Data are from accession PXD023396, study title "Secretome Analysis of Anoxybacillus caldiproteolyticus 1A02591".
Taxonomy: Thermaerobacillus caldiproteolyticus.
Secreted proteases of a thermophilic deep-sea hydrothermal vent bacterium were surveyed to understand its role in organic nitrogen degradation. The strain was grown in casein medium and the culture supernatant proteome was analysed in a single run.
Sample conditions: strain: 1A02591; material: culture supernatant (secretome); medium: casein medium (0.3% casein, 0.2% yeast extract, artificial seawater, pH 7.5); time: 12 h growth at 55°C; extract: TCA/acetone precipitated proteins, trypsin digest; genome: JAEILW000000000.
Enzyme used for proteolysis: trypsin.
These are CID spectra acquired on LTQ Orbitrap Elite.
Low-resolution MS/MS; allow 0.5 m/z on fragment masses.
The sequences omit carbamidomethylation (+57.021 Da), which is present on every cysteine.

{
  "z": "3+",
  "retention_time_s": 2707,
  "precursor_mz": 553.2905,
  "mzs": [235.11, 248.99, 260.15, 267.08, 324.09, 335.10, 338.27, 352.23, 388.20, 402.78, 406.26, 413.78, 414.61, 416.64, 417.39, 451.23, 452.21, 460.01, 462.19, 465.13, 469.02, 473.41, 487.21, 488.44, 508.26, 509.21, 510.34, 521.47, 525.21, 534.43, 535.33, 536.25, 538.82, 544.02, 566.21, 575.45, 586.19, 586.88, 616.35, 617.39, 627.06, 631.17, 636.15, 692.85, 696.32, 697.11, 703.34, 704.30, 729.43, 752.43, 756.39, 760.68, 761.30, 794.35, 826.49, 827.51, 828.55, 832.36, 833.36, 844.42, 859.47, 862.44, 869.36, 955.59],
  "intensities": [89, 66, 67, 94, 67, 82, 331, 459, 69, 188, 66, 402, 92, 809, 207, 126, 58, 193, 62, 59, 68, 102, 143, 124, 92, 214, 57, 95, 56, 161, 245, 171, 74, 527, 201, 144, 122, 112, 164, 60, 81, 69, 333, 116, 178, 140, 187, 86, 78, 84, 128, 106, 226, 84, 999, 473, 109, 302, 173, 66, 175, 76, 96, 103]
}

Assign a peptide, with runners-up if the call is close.
HEIEGHEPIEVIQK (very high, 99%)

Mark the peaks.
248.99 -> b2-H2O, 267.08 -> b2, 352.23 -> a3, 388.20 -> y3, 413.78 -> y7++, 416.64 -> b7++, 465.13 -> b8++, 487.21 -> y4, 509.21 -> b4, 510.34 -> b4 isotope, 566.21 -> b5, 575.45 -> y10++, 586.19 -> b10++, 616.35 -> y5, 617.39 -> y5 isotope, 636.15 -> b11++, 692.85 -> b12++, 696.32 -> y12++, 703.34 -> b6, 704.30 -> b6 isotope, 729.43 -> y6, 756.39 -> b13++, 826.49 -> y7, 827.51 -> y7 isotope, 832.36 -> b7, 833.36 -> b7 isotope, 955.59 -> y8

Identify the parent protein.
Putative YphP/YqiW family bacilliredoxin (HNR31_000129, A0A7V9Z3H3), residues 120 to 133.

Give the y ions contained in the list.
y3, y4, y5, y6, y7, y8, y10 and y12.

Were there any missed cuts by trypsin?
Zero.

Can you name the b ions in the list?
b2, b4, b5, b6, b7, b8, b10, b11, b12 and b13.